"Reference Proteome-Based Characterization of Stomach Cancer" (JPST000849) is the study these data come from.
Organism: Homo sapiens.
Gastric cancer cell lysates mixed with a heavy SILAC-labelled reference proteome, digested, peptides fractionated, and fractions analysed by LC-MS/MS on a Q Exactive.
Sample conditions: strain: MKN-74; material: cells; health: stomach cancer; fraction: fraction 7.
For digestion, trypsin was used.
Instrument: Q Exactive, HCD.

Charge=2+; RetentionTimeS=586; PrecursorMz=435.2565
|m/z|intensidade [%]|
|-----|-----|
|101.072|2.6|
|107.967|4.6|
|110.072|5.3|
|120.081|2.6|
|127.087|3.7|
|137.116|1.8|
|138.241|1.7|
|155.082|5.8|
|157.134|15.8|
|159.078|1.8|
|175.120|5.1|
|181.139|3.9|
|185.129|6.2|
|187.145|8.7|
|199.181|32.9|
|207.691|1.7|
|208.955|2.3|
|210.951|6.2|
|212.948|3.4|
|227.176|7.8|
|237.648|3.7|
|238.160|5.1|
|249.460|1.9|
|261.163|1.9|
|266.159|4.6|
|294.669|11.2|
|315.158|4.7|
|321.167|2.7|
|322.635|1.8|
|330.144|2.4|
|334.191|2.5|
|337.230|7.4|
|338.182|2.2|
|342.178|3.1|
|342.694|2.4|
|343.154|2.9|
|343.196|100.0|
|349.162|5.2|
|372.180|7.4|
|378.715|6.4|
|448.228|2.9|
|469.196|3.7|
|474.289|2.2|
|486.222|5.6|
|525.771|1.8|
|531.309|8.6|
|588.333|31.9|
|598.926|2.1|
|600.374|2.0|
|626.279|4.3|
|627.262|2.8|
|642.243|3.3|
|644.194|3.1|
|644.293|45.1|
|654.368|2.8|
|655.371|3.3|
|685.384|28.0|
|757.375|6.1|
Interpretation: LAPGGHVGR[Label:13C(6)]
Confidence: firm, 99%
Runners-up: none close
Precursor mass error: +1.1 ppm | Backbone bonds with an ion: 8 of 8 | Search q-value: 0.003 | Source protein: Large ribosomal subunit protein uL4 (RPL4, P36578) | Precursor neutral mass: 868.498 Da
Fragment matches: y7++ (343.196), y6+ (588.333), y7+ (685.384), a2+ (157.134), y6++ (294.669), y5+ (531.309), y3+ (337.230), y8++ (378.715), b2+ (185.129), int PG (155.082), imm H (110.072), int PGGH (349.162), y2+ (238.160), y5++ (266.159), y1+ (181.139), int PG-CO (127.087), y4++ (237.648), int PGGHV (448.228), y4+ (474.289)